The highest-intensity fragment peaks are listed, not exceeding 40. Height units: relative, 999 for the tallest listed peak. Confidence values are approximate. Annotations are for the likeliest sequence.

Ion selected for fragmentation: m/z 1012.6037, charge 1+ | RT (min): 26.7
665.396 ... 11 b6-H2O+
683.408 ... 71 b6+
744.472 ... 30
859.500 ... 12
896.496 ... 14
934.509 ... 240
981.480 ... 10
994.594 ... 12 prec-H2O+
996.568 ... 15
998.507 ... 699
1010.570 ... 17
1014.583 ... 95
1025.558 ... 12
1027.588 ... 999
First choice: KPKETVPTL
Estimated probability: 60%
Competing matches: none of these 40%
Precursor neutral mass: 1011.596 Da

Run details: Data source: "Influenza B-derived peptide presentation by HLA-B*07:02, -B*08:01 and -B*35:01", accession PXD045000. The analysed material came from Homo sapiens. A protease was not used on the sample before the peptides were measured. Acquisition instrument: Q Exactive.